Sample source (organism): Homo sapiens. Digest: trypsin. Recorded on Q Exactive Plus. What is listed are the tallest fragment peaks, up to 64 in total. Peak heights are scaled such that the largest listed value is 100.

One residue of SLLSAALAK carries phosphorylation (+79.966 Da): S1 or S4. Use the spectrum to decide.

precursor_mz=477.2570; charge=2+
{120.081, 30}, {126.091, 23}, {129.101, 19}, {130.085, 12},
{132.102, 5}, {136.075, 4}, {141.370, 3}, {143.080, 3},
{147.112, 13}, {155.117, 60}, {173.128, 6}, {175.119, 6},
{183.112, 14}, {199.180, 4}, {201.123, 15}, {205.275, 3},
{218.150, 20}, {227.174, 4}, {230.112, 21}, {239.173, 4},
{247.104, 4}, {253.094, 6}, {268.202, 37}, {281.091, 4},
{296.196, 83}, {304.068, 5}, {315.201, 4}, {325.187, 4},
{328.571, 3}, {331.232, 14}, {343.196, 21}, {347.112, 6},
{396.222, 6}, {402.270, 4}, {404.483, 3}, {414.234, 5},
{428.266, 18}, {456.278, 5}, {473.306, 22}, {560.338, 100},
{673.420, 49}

b2+ at 281.091, y6+ at 560.338 and y7+ at 673.420 will fit S1 but will not fit S4. The site is S1, and the peptide is written S(ph)LLSAALAK.

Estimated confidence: almost certain
Fragment matches: 560.338: y6+, 296.196: b3-H3PO4+, 673.420: y7+, 473.306: y5+, 230.112: SAA internal, 343.196: LSAA internal, 218.150: y2+, 129.101: y1-H2O+, 428.266: p-H3PO4++, 201.123: y2-NH3+, 183.112: b2-H3PO4+, 331.232: y3+, 147.112: y1+, 130.085: y1-NH3+, 253.094: a2+, 456.278: y5-NH3+, 402.270: y4+, 227.174: LL internal, 281.091: b2+, 199.180: LL-CO internal, 143.080: AA internal